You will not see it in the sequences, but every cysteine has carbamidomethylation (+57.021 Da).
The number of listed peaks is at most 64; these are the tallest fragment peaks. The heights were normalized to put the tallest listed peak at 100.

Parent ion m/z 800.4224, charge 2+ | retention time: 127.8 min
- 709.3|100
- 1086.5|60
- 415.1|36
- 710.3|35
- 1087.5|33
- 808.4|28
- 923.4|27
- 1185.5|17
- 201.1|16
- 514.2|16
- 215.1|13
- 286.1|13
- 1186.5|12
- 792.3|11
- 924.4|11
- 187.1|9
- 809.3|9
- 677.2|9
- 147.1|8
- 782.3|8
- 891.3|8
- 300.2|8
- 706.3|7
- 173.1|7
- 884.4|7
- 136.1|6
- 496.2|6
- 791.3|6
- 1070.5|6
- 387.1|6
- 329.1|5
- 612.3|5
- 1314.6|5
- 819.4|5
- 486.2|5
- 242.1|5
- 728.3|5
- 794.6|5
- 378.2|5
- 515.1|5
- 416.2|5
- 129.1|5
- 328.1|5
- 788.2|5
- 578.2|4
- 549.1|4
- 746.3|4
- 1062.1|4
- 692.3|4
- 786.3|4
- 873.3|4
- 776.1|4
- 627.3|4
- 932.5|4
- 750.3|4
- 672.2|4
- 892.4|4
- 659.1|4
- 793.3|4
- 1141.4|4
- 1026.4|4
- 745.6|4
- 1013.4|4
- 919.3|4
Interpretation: DVAEVYDVPPNILR - confident
PTMs: none
Calculated monoisotopic mass: 1598.8304 Da
Error: -0.1 ppm
Share of listed intensity explained: 73%
Bonds covered: 8 of 13
Source protein: Embryonal Fyn-associated substrate (Efs, Q64355)
Neutral mass: 1598.830 Da
Peak identities:
- 709.3|100 "y6"
- 1086.5|60 "y9"
- 415.1|36 "b4"
- 710.3|35 "y6 iso1"
- 1087.5|33 "y9 iso1"
- 808.4|28 "y7"
- 923.4|27 "y8"
- 1185.5|17 "y10"
- 201.1|16 "?"
- 514.2|16 "b5"
- 215.1|13 "b2"
- 286.1|13 "b3"
- 1186.5|12 "y10 iso1"
- 792.3|11 "b7"
- 924.4|11 "y8 iso1"
- 187.1|9 "a2"
- 809.3|9 "y7 iso1"
- 677.2|9 "b6"
- 147.1|8 "?"
- 782.3|8 "?"
- 891.3|8 "b8"
- 300.2|8 "?"
- 706.3|7 "?"
- 173.1|7 "?"
- 884.4|7 "?"
- 136.1|6 "Y immonium"
- 496.2|6 "b5-H2O"
- 791.3|6 "?"
- 1070.5|6 "?"
- 387.1|6 "a4"
- 329.1|5 "?"
- 612.3|5 "y5"
- 1314.6|5 "y11"
- 819.4|5 "?"
- 486.2|5 "a5"
- 242.1|5 "?"
- 728.3|5 "?"
- 794.6|5 "?"
- 378.2|5 "?"
- 515.1|5 "?"
- 416.2|5 "b4 iso1"
- 129.1|5 "?"
- 328.1|5 "?"
- 788.2|5 "?"
- 578.2|4 "?"
- 549.1|4 "?"
- 746.3|4 "?"
- 1062.1|4 "?"
- 692.3|4 "y6-NH3"
- 786.3|4 "?"
- 873.3|4 "b8-H2O"
- 776.1|4 "?"
- 627.3|4 "?"
- 932.5|4 "?"
- 750.3|4 "?"
- 672.2|4 "?"
- 892.4|4 "b8 iso1"
- 659.1|4 "?"
- 793.3|4 "b7 iso1"
- 1141.4|4 "?"
- 1026.4|4 "?"
- 745.6|4 "?"
- 1013.4|4 "?"
- 919.3|4 "?"

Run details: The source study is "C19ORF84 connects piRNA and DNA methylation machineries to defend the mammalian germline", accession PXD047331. In terms of species, the sample is from Mus musculus. Proteins were proteolysed with trypsin. Precursors were fragmented using HCD; instrument: Orbitrap Fusion Lumos. Low-resolution MS/MS; allow 0.5 m/z on fragment masses.